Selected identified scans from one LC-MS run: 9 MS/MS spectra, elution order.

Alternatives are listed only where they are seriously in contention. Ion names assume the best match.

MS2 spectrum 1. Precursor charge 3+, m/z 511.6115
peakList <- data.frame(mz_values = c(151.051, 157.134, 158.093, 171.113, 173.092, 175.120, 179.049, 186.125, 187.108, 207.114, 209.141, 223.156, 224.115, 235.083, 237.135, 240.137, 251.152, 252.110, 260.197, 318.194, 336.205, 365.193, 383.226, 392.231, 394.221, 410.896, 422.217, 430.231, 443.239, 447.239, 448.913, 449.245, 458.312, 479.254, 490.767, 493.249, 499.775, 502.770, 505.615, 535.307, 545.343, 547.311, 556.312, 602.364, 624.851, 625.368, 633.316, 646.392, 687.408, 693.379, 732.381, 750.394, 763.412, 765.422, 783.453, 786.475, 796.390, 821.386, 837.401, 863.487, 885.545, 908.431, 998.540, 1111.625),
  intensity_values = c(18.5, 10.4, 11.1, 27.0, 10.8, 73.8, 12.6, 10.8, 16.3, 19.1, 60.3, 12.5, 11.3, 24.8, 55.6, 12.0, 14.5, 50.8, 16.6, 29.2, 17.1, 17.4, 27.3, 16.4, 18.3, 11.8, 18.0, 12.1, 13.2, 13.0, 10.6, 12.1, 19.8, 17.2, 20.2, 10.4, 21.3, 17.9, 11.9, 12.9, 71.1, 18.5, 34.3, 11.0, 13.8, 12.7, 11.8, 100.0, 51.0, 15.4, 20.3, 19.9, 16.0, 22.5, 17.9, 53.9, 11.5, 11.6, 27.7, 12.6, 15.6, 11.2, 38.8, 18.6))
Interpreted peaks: 175.120 y1 +R, 458.312 y4 +AIV, 545.343 y5 +S, 646.392 y6 +T, 783.453 y7 +H, 392.231 y7++, 998.540 y10 +GSA, 499.775 y10++, 1111.625 y11 +L, 556.312 y11++, 624.851 y12++ +H, 171.113 b2 +AV, 422.217 b4 +NH, 535.307 b5 +L, 750.394 b8 +GSA, 158.093 y1-NH3, 383.226 y7-H2O++, 490.767 y10-H2O++, 547.311 y11-H2O++, 732.381 b8-H2O, 394.221 a4, 505.615 p-H2O+++, 223.156 internal-HL-CO, 224.115 internal-NH-CO, 251.152 internal-HL, 252.110 internal-NH, 365.193 internal-NHL
Proposed sequence: AVNHLGSAHTSAIVR
Estimated confidence: probable, 90%
Formula: C65H109N23O20
Precursor neutral mass: 1531.813 Da

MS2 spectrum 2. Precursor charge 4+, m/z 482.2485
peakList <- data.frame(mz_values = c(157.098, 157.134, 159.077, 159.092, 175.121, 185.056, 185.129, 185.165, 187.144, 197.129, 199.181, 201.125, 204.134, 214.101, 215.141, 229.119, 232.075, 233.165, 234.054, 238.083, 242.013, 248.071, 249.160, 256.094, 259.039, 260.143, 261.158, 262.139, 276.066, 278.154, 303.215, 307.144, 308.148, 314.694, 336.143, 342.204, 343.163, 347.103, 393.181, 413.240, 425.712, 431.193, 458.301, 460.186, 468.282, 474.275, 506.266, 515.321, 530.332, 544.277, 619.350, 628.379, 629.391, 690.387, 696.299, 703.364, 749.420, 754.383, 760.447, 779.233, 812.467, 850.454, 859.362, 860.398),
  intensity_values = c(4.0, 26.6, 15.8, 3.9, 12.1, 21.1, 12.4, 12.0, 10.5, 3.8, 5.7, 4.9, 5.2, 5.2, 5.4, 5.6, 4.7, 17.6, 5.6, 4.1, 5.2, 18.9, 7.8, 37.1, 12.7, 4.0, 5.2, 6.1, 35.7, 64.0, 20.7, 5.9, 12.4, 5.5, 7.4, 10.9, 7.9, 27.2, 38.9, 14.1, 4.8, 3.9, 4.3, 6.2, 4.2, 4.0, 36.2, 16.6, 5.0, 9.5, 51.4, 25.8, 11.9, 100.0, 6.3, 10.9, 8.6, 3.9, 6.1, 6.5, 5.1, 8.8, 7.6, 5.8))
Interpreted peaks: 175.121 y1 +R, 303.215 y2 +K, 628.379 y5 +PID, 314.694 y5++, 812.467 y7 +PS, 754.383 y13++
Proposed sequence: AALYDLTHDNPSPIDKR
Estimated confidence: probable, 90%
Formula: C84H132N24O28
Precursor neutral mass: 1924.965 Da
Probable co-eluting peptide: DC[Carbamidomethyl]ALIDMK, charge 2, m/z 483.23; its peaks: 276.066 b2, 278.154 y2, 347.103 b3, 393.181 y3, 460.186 b4, 506.266 y4, 619.350 y5, 690.387 y6

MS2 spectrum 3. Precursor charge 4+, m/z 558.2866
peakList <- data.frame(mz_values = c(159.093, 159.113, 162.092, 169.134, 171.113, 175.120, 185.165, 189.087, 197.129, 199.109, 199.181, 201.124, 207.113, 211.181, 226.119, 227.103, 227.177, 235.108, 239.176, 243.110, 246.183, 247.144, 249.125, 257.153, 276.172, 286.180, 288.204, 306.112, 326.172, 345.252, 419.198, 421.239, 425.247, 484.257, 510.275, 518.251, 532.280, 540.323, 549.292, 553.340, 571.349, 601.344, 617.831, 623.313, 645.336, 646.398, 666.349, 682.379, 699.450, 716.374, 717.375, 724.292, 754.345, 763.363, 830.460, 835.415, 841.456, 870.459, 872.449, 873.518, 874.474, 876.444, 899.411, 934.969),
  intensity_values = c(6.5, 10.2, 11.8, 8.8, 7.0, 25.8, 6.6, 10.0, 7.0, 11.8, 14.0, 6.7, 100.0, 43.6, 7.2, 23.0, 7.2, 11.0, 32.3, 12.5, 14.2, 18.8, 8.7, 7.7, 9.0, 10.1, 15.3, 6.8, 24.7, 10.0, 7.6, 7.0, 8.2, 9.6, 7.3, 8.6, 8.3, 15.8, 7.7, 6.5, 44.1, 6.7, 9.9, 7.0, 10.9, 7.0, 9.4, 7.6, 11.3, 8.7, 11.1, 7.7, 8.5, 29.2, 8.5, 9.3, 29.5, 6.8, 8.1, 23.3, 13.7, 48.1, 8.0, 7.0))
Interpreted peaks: 246.183 y2 +VK, 345.252 y3 +V, 571.349 y5 +PE, 286.180 y5++, 699.450 y6 +K, 617.831 y10++, 623.313 y15+++, 235.108 b2 +SF, 510.275 b4 +KF, 754.345 b6 +ED, 553.340 y5-H2O, 207.113 a2, 326.172 internal-PEV, 549.292 internal-C[Carbamidomethyl]FLK
Proposed sequence: SFKFEDNKDC[Carbamidomethyl]FLKPEVVK
Estimated confidence: confident, 99%
Formula: C102H156N24O30S
Precursor neutral mass: 2229.117 Da

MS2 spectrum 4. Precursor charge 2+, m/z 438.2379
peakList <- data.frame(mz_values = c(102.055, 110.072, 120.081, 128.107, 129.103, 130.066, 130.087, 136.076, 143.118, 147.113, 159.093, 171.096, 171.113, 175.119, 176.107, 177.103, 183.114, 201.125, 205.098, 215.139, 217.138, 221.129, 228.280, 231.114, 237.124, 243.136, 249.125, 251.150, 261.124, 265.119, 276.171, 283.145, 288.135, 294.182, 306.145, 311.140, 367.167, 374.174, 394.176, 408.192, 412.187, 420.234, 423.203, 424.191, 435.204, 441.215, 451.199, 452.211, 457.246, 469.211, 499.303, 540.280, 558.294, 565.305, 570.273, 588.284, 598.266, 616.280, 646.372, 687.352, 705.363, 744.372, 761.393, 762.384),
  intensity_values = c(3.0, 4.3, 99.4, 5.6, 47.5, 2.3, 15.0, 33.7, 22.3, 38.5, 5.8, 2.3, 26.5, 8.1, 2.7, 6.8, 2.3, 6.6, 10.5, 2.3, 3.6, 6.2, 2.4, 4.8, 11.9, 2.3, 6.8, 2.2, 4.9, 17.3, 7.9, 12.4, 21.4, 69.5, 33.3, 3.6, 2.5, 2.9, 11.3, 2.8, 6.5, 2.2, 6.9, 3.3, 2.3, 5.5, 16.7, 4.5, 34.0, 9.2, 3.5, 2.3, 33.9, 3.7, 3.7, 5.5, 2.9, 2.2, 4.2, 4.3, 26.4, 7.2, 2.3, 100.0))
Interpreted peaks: 147.113 y1 +K, 294.182 y2 +F, 457.246 y3 +Y, 558.294 y4 +T, 705.363 y5 +F, 762.384 y6 +G, 171.113 b2 +LG, 129.103 y1-H2O, 130.087 y1-NH3, 276.171 y2-H2O, 540.280 y4-H2O, 687.352 y5-H2O, 744.372 y6-H2O, 143.118 a2, 177.103 internal-GF-CO, 205.098 internal-GF, 221.129 internal-FT-CO, 231.114 internal-FT-H2O, 237.124 internal-TY-CO, 249.125 internal-FT, 265.119 internal-TY, 283.145 internal-YF-CO, 288.135 internal-GFT-H2O, 306.145 internal-GFT, 311.140 internal-YF, 394.176 internal-FTY-H2O, 412.187 internal-FTY, 469.211 internal-GFTY, 120.081 imm F, 136.076 imm Y
Proposed sequence: LGFTYFK
Estimated confidence: confident, 99%
Formula: C45H62N8O10
Precursor neutral mass: 874.461 Da

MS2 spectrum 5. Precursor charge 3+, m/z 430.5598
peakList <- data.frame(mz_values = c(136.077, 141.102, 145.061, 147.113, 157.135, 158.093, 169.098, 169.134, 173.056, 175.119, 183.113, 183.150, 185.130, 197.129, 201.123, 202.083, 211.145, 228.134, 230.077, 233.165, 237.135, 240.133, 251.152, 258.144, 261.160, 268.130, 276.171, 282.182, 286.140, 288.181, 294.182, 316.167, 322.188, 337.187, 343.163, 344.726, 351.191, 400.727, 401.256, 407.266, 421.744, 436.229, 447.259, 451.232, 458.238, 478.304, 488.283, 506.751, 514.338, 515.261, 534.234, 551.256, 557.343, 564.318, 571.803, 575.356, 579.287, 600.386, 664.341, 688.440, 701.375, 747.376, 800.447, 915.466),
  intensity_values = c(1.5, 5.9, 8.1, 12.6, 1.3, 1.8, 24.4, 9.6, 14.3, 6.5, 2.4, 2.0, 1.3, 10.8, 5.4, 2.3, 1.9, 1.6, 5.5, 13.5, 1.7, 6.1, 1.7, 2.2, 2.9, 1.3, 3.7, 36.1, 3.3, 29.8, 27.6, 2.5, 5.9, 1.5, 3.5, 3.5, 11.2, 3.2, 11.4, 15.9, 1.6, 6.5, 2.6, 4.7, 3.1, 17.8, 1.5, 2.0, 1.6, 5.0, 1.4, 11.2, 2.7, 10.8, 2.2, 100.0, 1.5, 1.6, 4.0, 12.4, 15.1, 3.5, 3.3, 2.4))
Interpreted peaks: 175.119 y1 +R, 322.188 y2 +F, 451.232 y3 +E, 564.318 y4 +L, 701.375 y5 +H, 351.191 y5++, 800.447 y6 +V, 400.727 y6++, 915.466 y7 +D, 458.238 y7++, 515.261 y8++ +N, 571.803 y9++ +L, 261.160 b2 +FL, 158.093 y1-NH3, 506.751 y8-NH3++, 233.165 a2
Proposed sequence: FLNDVHLEFR
Estimated confidence: confident, 99%
Formula: C60H88N16O16
Precursor neutral mass: 1288.658 Da

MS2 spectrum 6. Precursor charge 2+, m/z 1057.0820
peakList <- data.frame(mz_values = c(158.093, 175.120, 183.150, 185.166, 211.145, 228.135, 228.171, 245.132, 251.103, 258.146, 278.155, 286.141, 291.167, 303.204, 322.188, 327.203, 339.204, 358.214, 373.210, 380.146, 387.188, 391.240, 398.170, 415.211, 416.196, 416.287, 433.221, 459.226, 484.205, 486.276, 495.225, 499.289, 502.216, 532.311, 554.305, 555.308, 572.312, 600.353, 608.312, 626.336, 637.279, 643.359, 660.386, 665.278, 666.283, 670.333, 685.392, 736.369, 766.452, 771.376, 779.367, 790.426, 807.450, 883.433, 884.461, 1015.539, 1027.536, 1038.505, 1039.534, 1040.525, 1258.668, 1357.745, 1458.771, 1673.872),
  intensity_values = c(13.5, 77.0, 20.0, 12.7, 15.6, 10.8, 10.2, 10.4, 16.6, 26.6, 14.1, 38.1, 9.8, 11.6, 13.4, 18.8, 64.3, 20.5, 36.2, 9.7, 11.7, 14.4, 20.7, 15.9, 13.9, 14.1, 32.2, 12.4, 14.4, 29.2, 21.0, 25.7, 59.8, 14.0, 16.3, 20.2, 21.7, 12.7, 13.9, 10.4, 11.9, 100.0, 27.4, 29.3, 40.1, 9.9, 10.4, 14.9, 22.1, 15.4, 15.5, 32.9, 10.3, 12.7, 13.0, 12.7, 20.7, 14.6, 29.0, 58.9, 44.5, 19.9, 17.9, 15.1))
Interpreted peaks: 303.204 y3 +GVK, 416.287 y4 +L, 1258.668 y12, 1357.745 y13 +V, 1458.771 y14 +T, 1673.872 y16 +NT, 327.203 b4, 228.171 y2-H2O, 185.166 a2
Proposed sequence: VIGGINTTVSENEGNLVLGVK
Estimated confidence: probable, 90%
Formula: C91H157N25O32
Precursor neutral mass: 2112.149 Da

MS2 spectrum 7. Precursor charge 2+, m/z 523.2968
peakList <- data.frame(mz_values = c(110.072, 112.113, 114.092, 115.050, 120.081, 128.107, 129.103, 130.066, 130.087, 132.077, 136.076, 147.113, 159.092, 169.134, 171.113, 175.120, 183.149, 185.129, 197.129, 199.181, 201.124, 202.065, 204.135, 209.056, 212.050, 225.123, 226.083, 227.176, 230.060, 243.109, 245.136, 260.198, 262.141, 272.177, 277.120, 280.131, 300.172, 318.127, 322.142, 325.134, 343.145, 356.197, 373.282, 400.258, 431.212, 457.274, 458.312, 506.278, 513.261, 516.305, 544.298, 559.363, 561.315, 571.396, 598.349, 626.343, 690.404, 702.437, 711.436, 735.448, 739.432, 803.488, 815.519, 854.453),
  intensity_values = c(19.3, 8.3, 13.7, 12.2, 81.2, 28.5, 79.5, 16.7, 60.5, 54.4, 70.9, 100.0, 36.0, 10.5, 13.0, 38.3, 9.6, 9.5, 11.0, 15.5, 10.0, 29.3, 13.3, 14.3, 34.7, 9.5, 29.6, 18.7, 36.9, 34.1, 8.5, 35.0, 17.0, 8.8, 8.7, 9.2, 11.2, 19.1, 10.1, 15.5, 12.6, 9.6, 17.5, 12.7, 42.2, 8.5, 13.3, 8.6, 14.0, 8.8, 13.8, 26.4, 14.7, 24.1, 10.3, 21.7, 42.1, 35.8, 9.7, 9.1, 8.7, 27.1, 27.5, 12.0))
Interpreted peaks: 147.113 y1 +K, 260.198 y2 +I, 373.282 y3 +L, 559.363 y4 +W, 690.404 y5 +M, 803.488 y6 +L, 243.109 b2 +NQ, 356.197 b3 +L, 129.103 y1-H2O, 130.087 y1-NH3, 226.083 b2-NH3, 431.212 internal-LMW, 544.298 internal-LMWL, 159.092 imm W
Proposed sequence: NQLMWLIK
Estimated confidence: confident, 99%
Formula: C49H80N12O11S
Precursor neutral mass: 1044.579 Da

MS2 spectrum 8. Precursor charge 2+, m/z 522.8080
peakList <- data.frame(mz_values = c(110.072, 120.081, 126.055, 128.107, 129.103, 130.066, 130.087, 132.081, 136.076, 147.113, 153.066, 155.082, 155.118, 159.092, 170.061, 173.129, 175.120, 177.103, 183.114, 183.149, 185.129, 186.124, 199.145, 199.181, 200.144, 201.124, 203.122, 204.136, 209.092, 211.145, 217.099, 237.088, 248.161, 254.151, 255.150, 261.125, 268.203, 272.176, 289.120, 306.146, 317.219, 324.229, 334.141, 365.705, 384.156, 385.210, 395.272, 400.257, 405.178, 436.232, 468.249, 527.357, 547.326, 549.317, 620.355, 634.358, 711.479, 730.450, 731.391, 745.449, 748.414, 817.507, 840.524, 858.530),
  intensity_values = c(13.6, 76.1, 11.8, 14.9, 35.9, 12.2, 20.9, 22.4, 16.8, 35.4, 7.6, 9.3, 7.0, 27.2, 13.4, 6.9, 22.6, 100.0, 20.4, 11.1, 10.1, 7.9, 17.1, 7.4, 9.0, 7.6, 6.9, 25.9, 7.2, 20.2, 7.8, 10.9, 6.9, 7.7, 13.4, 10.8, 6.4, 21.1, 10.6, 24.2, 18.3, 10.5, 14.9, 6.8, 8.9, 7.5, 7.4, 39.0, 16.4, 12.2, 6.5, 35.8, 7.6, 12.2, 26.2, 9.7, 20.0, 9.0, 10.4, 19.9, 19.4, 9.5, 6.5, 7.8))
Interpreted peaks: 147.113 y1 +K, 248.161 y2 +T, 745.449 y7, 858.530 y8 +L, 129.103 y1-H2O, 130.087 y1-NH3, 840.524 y8-H2O, 272.176 a2, 159.092 imm W
Proposed sequence: WLALEALTK
Estimated confidence: probable, 90%
Formula: C50H81N11O13
Precursor neutral mass: 1043.601 Da

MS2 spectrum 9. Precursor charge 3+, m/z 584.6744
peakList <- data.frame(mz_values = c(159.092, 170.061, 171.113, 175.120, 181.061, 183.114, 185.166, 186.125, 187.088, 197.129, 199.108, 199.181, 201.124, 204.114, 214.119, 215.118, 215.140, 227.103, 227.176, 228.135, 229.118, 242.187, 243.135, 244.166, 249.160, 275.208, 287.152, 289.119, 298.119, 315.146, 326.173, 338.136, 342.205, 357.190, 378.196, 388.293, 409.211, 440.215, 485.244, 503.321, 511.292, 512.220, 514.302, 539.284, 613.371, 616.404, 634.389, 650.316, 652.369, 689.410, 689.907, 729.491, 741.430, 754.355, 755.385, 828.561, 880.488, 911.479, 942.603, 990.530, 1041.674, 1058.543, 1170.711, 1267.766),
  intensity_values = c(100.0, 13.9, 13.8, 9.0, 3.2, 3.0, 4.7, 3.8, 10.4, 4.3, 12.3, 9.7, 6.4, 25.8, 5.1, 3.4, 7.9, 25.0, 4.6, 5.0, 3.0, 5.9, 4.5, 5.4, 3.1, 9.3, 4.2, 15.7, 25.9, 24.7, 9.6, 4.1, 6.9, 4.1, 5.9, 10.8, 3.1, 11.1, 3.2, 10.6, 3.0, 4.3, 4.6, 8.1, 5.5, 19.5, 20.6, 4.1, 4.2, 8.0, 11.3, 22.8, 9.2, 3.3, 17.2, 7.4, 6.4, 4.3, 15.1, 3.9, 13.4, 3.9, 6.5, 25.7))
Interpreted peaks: 275.208 y2 +KK, 388.293 y3 +L, 503.321 y4 +D, 616.404 y5 +L, 729.491 y6 +L, 828.561 y7 +V, 942.603 y8 +N, 1041.674 y9 +V, 1170.711 y10 +E, 1267.766 y11 +P, 634.389 y11++, 171.113 b2 +AV, 357.190 b3 +W, 689.410 y12-H2O++, 689.907 y12-NH3++, 186.125 internal-VN-CO, 199.108 internal-PE-CO, 199.181 internal-LL-CO, 201.124 internal-EV-CO, 214.119 internal-VN, 227.103 internal-PE, 227.176 internal-LL, 229.118 internal-EV, 242.187 internal-LK, 287.152 internal-WQ-CO, 315.146 internal-WQ, 326.173 internal-PEV, 342.205 internal-LLD, 440.215 internal-PEVN, 539.284 internal-PEVNV, 652.369 internal-PEVNVL, 159.092 imm W
Proposed sequence: AVWQPEVNVLLDLKK
Estimated confidence: confident, 99%
Formula: C82H134N20O22
Precursor neutral mass: 1751.001 Da

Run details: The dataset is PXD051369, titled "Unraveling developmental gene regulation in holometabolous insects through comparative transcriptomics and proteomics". Organism: Bombyx mori. Developmental time course of the silkworm Bombyx mori covering egg, larval, pupal and adult stages, profiled by paired proteomics and 3' RNA-seq from the same whole-animal samples. Five pooled replicates per timepoint were measured by label-free single-shot proteomics to characterise stage-specific protein dynamics and compare them with transcripts and with Drosophila melanogaster. Enzymatic digestion was performed using trypsin. Acquired on Orbitrap Exploris 480 with HCD.